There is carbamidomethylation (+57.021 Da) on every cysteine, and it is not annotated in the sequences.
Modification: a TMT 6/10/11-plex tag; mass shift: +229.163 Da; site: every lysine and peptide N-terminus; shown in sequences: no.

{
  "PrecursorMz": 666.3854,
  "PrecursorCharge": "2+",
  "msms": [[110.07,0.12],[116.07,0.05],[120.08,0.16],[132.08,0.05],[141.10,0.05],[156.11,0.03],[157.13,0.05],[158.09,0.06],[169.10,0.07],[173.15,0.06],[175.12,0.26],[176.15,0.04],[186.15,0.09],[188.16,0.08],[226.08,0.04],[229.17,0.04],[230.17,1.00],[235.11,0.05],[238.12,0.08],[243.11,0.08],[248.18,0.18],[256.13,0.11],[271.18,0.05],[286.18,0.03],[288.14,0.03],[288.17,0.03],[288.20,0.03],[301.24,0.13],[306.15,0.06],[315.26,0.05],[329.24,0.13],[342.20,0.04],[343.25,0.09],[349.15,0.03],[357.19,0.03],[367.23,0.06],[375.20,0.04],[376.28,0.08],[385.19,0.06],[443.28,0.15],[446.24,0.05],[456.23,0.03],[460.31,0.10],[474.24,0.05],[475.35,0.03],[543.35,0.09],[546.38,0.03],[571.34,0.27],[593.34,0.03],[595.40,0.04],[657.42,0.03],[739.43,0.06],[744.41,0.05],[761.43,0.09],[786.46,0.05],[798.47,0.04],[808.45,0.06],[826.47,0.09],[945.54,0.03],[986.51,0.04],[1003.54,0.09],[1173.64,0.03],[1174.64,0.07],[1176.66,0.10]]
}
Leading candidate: VNQPASFAIR (0.99)
Molecular formula: C57[13C]4H99N16[15N]O16; Mass error: +0.2 ppm; Share of listed intensity explained: 60%; Cleavages seen: 7 of 9; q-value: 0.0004; From protein: Filamin-B (FLNB, O75369); Position in protein: 2302-2311; Neutral mass: 1330.756 Da
Ions assigned: 120.08 is F immonium, 158.09 is y1-NH3, 175.12 is y1, 230.17 is cleaved tag, 238.12 is int PAS-H2O, 256.13 is int PAS, 271.18 is y2-NH3, 288.14 is int ASF-H2O, 288.17 is y5-H2O^2+, 288.20 is y2, 301.24 is a1, 306.15 is int ASF, 329.24 is b1, 443.28 is b2, 474.24 is int PASFA, 543.35 is a3, 571.34 is b3, 593.34 is y5, 739.43 is b5, 744.41 is y7-NH3, 761.43 is y7, 798.47 is a6, 808.45 is b6-H2O, 826.47 is b6, 986.51 is y9-NH3, 1003.54 is y9

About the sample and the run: organism=Homo sapiens. Experimental condition: material: secretome (cell culture supernatant). Digestion enzyme: trypsin. Instrument used: Q Exactive.